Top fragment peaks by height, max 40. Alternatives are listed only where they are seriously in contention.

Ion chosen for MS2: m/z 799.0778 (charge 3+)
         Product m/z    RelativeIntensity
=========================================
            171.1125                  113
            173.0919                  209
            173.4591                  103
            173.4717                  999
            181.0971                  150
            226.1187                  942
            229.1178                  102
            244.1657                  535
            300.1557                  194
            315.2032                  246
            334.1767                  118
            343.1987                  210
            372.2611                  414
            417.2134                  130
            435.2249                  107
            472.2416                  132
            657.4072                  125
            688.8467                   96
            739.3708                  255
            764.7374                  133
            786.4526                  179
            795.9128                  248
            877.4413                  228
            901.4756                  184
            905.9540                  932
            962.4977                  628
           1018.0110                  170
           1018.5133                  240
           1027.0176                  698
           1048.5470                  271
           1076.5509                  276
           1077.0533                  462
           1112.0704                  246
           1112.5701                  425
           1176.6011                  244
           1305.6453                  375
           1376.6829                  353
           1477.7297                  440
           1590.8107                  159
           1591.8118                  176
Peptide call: ATAVELGYLTAEQFDEWVKPK
Estimated confidence: 0.99
Mods: none; Formula: C111H167N25O34; Precursor mass error: +0.4 ppm; Explained intensity: 82%; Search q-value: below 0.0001; Measured neutral mass: 2394.212 Da; Residues the ladder does not order: A1-T2, A3-V4, W17-V18, P20-K21
Peaks accounted for:
244.17  y2 +PK
372.26  y3 +K
657.41  y5 +WV
786.45  y6 +E
901.48  y7 +D
1048.55  y8 +F
1176.60  y9 +Q
1305.65  y10 +E
1376.68  y11 +A
688.85  y11 2+
1477.73  y12 +T
739.37  y12 2+
1590.81  y13 +L
795.91  y13 2+
877.44  y14 2+ +Y
905.95  y15 2+ +G
962.50  y16 2+ +L
1027.02  y17 2+ +E
1112.07  y19 2+ +AV
173.09  b2 +AT
343.20  b4 +AV
472.24  b5 +E
1018.01  y17-H2O 2+
1018.51  y17-NH3 2+
226.12  b3-H2O
315.20  a4
171.11  int(AV)
229.12  int(VE)
300.16  int(AVE)
334.18  int(LGY)
435.22  int(GYLT)
1112.57  y19 2+ isotope
1591.81  y13 isotope

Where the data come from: Source organism: Sus scrofa. Vocal fold dECM made by NaCl lysis, nuclease and isopropanol washes, then cryomilling. Lysates run as a single stacking gel band, reduced with DTT, alkylated with iodoacetic acid, trypsin digested. Nano-LC C18 3 h gradient, Orbitrap Fusion, HCD top speed. The sample: material: vocal fold; treatment: native (not decellularized). Enzyme: trypsin. The instrument in this experiment was Orbitrap Fusion.